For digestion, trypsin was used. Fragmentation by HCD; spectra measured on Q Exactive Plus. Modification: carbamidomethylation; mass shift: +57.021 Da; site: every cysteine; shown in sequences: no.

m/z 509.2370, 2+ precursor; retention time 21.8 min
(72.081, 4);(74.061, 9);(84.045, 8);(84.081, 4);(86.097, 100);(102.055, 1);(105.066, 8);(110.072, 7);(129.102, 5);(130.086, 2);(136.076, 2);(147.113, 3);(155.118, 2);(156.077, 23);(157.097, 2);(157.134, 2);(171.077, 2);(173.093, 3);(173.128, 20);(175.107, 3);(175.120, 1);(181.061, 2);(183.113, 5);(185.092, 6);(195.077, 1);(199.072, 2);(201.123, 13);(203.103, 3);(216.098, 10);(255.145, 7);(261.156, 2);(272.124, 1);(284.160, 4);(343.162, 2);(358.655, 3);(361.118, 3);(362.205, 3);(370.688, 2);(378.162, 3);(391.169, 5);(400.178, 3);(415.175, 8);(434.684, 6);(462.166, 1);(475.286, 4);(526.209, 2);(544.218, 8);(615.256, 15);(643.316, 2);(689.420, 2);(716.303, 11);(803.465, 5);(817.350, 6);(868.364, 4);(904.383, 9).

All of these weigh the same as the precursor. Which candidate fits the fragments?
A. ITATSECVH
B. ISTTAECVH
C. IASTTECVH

Answer: B

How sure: 99%
Assigned peaks:
- y(1)+, 156.08
- y(2)+, 255.15
- y(3)+, 415.18
- y(4)+, 544.22
- y(5)+, 615.26
- y(6)+, 716.30
- y(6)++, 358.66
- y(7)+, 817.35
- y(8)+, 904.38
- b(2)+, 201.12
- y(4)-H2O+, 526.21
- y(7)-H2O++, 400.18
- b(2)-H2O+, 183.11
- b(3)-H2O+, 284.16
- a(2)+, 173.13
- internal TA, 173.09
- internal TT-CO, 175.11
- internal TT-H2O, 185.09
- internal TT, 203.10
- internal AEC, 361.12
- internal TAEC, 462.17
- Imm-V, 72.08
- Imm-T, 74.06
- Imm-E-H2O, 84.05
- Imm-L/I, 86.10
- Imm-E, 102.06
- Imm-H, 110.07